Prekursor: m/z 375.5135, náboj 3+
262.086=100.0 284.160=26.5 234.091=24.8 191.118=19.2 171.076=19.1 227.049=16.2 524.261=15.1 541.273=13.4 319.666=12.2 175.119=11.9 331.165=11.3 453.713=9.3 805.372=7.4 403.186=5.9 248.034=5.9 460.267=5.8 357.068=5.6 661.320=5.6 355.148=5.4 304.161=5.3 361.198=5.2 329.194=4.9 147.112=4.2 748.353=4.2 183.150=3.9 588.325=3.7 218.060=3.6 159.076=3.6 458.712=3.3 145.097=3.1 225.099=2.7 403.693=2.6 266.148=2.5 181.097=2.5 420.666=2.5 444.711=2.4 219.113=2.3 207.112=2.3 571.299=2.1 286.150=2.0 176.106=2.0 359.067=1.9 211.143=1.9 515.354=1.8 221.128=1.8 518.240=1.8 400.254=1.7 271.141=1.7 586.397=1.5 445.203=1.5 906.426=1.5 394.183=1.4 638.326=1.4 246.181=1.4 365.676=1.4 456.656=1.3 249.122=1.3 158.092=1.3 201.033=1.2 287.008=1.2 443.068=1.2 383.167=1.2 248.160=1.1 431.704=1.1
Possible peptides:
#1 AFTGSHYWR, probability 0.99
Mass error: -1.1 ppm
Intensity explained: 26%
Bond coverage: 7 of 8
From protein: Hemopexin (Hpx, Q91X72)
Position in protein: 274-282
Protein's organism: Mus musculus
Neutral mass: 1123.519 Da
Peptide ends: one end was not made by the enzyme
Residues whose order the peaks leave open: A1-F2
Labelled peaks: 158.092 y1-NH3; 175.119 y1; 191.118 a2; 219.113 b2; 331.165 y4^2; 361.198 y2; 365.676 y5-H2O^2; 383.167 int(TGSH); 394.183 y6-H2O^2; 403.186 y6^2; 444.711 y7-H2O^2; 445.203 y7-NH3^2; 453.713 y7^2; 518.240 y8-H2O^2; 524.261 y3; 661.320 y4; 748.353 y5; 805.372 y6; 906.426 y7

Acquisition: This one is from Mus musculus. For digestion, trypsin was used. Instrument and fragmentation method: Q Exactive HF, HCD.